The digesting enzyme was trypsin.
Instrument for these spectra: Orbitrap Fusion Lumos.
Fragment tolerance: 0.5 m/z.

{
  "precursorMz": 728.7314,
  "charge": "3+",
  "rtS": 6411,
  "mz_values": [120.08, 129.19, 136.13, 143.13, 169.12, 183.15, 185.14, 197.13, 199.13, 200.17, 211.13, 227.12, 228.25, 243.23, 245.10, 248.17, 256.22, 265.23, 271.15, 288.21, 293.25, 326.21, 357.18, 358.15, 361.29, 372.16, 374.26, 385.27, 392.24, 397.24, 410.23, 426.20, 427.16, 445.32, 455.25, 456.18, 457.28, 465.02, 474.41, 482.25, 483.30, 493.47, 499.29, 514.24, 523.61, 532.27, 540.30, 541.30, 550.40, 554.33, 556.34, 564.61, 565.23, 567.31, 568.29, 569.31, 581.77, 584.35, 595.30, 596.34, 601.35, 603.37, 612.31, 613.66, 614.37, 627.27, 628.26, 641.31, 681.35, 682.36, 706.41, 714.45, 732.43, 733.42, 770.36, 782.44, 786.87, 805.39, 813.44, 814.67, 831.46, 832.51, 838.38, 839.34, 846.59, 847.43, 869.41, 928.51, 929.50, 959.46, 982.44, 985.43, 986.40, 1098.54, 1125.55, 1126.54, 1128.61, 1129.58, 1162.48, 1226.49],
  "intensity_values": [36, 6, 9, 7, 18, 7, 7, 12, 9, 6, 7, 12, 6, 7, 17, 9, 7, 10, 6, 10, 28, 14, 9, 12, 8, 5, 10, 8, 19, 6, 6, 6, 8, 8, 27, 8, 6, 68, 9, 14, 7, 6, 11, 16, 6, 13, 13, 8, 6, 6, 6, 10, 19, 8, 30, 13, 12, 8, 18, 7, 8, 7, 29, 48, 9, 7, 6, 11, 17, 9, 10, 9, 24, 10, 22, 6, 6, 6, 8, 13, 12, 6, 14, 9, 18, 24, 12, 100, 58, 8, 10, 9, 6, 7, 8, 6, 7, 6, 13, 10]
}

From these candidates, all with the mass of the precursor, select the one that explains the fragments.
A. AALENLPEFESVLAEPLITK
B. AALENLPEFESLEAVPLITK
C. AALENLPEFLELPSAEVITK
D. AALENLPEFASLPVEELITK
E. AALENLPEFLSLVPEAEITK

The answer is D, AALENLPEFASLPVEELITK. Matching b and y ions: 11 for A, 11 for B, 12 for C, 18 for D and 11 for E.

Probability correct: 99%
Fragment annotation:
248.17 → y2
361.29 → y3
474.41 → y4
603.37 → y5
732.43 → y6
831.46 → y7
928.51 → y8
465.02 → y8^2+
1128.61 → y10
565.23 → y10^2+
786.87 → y14^2+
143.13 → b2
256.22 → b3
385.27 → b4
499.29 → b5
612.31 → b6
838.38 → b8
985.43 → b9
714.45 → y6-H2O
813.44 → y7-H2O
482.25 → b5-NH3
595.30 → b6-NH3
1125.55 → b11-H2O
782.44 → b15-H2O^2+
357.18 → a4
120.08 → imm F
596.34 → b6-NH3 isotope
733.42 → y6 isotope
832.51 → y7 isotope
839.34 → b8 isotope
929.50 → y8 isotope
986.40 → b9 isotope
1129.58 → y10 isotope